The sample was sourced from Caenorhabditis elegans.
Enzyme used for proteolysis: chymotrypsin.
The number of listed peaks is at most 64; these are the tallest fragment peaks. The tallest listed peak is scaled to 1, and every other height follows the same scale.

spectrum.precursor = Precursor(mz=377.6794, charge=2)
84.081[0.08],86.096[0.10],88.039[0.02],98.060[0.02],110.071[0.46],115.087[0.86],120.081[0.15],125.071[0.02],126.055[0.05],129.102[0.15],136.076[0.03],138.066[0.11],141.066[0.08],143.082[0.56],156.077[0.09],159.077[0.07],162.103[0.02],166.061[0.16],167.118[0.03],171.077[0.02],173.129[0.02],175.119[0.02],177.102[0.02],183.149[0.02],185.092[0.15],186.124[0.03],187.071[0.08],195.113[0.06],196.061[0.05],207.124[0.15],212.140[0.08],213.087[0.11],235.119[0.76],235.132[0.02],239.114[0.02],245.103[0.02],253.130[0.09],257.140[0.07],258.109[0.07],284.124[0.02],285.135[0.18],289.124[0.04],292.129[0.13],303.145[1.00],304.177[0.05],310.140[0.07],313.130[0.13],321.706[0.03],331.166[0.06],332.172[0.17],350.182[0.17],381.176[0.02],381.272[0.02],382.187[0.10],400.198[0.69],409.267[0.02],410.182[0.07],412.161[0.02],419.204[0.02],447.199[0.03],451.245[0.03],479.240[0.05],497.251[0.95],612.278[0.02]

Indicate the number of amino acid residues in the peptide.
Length: 7 residues.

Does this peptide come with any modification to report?
None.

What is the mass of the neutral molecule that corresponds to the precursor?
M = (m/z − 1.00728) × 2 = 753.344 Da.

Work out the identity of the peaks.
y2 = 303.145 | y3 = 400.198 | y4 = 497.251 | y5 = 612.278 | b2 = 143.082 | b3 = 258.109 | y2-H2O = 285.135 | y3-H2O = 382.187 | y4-H2O = 479.240 | b2-H2O = 125.071 | a2 = 115.087 | internal-AD-CO = 159.077 | internal-PP-CO = 167.118 | internal-DP-CO = 185.092 | internal-AD = 187.071 | internal-PP = 195.113 | internal-PH-CO = 207.124 | internal-DP = 213.087 | internal-PH = 235.119 | internal-ADP = 284.124 | internal-DPP = 310.140 | internal-PPH = 332.172 | internal-ADPP = 381.176 | internal-DPPH = 447.199 | imm(D) = 88.039 | imm(H) = 110.071 | imm(F) = 120.081

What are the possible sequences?
AADPPHF
Assignment confidence: 0.90

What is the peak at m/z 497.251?
The peak at m/z 497.251 is assigned to y4, which represents the last 4 residues (PPHF), charge 1+.

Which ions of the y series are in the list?
y2, y3, y4 and y5.